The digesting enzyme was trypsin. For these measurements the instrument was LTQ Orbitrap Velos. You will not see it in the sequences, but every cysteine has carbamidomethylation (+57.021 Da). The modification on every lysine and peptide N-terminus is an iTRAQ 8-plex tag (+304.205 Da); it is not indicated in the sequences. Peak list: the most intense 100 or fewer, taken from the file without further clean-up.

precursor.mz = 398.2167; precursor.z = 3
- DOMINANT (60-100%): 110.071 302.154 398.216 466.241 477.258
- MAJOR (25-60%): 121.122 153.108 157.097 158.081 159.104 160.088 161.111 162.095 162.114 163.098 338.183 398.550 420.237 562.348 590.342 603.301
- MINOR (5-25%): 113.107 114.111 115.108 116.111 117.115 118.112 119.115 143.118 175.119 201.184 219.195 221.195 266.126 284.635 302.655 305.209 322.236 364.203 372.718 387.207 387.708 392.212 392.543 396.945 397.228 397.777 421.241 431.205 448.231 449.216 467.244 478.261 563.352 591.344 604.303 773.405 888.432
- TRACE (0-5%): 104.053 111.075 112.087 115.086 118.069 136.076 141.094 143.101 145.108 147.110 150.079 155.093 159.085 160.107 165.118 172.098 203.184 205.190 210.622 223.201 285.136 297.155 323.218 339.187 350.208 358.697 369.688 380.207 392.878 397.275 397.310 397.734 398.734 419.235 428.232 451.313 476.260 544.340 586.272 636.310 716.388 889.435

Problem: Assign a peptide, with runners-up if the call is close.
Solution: DGLHQYR (confidence 99%)

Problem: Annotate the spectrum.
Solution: imm(H) at 110.071, imm(H) iso1 at 111.075, imm(R-17) at 112.087, tag reporter at 113.107, tag reporter at 114.111, tag reporter at 115.108, tag reporter at 116.111, tag reporter at 117.115, tag reporter at 118.112, tag reporter at 119.115, tag reporter at 121.122, imm(Y) at 136.076, y1 at 175.119, int HQ at 266.126, y4^2 at 302.154, y4^2 iso1 at 302.655, y2 at 338.183, y2 iso1 at 339.187, y5^2 at 358.697, b4^2 at 364.203, y6^2 at 387.207, y6^2 iso1 at 387.708, precursor-18^3 at 392.212, precursor-17^3 at 392.543, precursor-17^3 iso1 at 392.878, precursor^3 at 398.216, precursor^3 iso1 at 398.550, b5-18^2 at 419.235, b1 at 420.237, b1 iso1 at 421.241, b5^2 at 428.232, y3-18 at 448.231, y3-17 at 449.216, y3 at 466.241, y3 iso1 at 467.244, b2 at 477.258, b2 iso1 at 478.261, a3 at 562.348, a3 iso1 at 563.352, y4-17 at 586.272, b3 at 590.342, b3 iso1 at 591.344, y4 at 603.301, y4 iso1 at 604.303, y5 at 716.388, y6 at 773.405

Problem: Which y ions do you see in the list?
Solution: y1, y2, y3, y4, y5 and y6.

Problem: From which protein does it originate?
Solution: eIF3a PCI domain-containing protein (PTTT1_LOCUS14260, A0A8J9S606), residues 71 to 77.

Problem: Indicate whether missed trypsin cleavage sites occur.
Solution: Missed cleavages: none.